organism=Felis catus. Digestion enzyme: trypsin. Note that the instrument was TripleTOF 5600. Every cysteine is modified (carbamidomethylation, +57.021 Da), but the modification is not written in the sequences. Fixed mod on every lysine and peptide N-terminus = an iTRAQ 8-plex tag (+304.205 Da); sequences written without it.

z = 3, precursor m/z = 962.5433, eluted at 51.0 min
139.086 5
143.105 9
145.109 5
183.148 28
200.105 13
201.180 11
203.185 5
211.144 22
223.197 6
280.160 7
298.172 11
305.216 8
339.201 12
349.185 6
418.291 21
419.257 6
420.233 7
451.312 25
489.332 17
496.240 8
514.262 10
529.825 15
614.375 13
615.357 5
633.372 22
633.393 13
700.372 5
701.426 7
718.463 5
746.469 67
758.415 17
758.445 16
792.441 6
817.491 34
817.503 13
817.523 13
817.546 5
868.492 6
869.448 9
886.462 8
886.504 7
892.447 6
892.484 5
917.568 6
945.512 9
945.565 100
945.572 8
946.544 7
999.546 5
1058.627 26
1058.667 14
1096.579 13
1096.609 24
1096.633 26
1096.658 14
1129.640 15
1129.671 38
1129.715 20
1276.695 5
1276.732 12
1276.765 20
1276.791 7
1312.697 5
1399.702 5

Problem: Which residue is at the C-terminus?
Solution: Lysine (K)

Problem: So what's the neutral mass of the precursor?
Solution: 2884.608 Da; that is (m/z − 1.00728) times 3.

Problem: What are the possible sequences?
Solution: LASGLAQLAFPLSSEPIQGSYK (99%)

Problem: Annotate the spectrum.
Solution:
- 183.148: internal PL-CO
- 211.144: internal PL
- 339.201: internal PIQ
- 418.291: b1
- 451.312: y1
- 489.332: b2
- 614.375: y2
- 633.393: b4
- 700.372: y10++
- 701.426: y3
- 746.469: b5
- 758.445: y4
- 817.503: b6
- 868.492: y5-H2O
- 886.504: y5
- 917.568: a7
- 945.565: b7
- 1058.667: b8
- 1096.633: y7
- 1129.671: b9
- 1276.765: b10
- 1312.697: y9

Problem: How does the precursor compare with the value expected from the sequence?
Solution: Error -2.7 ppm vs. calculated m/z 962.5459.